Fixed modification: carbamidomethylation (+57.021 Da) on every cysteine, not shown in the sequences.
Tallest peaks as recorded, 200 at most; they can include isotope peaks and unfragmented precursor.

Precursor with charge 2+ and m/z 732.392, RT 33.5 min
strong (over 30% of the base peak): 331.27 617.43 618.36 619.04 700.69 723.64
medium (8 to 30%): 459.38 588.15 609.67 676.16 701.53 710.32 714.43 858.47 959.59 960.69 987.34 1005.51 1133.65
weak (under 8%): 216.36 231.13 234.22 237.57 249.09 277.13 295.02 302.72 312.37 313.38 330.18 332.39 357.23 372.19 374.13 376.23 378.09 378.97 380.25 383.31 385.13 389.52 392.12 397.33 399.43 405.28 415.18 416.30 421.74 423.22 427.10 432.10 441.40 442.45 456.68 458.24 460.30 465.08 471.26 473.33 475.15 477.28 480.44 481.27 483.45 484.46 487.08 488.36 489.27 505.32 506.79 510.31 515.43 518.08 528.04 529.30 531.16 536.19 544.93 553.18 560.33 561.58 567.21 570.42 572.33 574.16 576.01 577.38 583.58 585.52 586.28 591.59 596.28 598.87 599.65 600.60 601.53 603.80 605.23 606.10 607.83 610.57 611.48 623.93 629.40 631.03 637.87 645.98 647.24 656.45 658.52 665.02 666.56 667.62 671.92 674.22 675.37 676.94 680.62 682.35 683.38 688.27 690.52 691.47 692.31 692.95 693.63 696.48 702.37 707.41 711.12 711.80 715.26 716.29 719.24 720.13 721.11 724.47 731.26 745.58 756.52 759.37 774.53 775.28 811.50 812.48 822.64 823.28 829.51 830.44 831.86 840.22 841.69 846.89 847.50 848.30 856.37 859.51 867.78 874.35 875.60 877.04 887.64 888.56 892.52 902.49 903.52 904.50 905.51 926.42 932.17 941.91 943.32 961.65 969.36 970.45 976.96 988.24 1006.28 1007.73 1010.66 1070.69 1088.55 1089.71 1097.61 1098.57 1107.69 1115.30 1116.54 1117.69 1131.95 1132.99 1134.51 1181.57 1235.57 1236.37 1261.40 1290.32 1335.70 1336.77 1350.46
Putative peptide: LDFETLQGTKPSK
Conf.: confident
Chemical formula: C65H106N16O22
Intensity explained: 46%
Backbone bonds with an ion: 9 of 12
Neutral mass: 1462.769 Da
Explained peaks:
331.27: y3
441.40: y4-H2O
442.45: y4-H2O 13C
459.38: y4
460.30: y4 13C
505.32: b4
544.93: y10^2
560.33: y5
588.15: b5-H2O
617.43: y6
618.36: y11^2
676.16: y12^2
723.64: precursor-H2O^2
829.51: b7-H2O
847.50: b7
848.30: b7 13C
858.47: y8
859.51: y8 13C
904.50: b8
959.59: y9
960.69: y9 13C
1005.51: b9
1088.55: y10
1089.71: y10 13C
1133.65: b10
1134.51: b10 13C

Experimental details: Derived from Verticillium longisporum. Supernatant proteins precipitated with TCA/acetone, separated by 12% SDS-PAGE, lanes cut into ten slices, in-gel trypsin digestion; C18 PepMap nano-LC with LTQ Velos Pro MS/MS; Proteome Discoverer Sequest/Mascot search, spectral counting. Conditions of this sample: strain: Vl43; material: culture supernatant (exoproteome); medium: simulated xylem medium; time: 4 days in test medium after 4 days pre-culture. The proteins had been digested by trypsin. Precursors were fragmented using CID; instrument: LTQ Orbitrap Velos. Fragment m/z values are accurate only to about 0.5.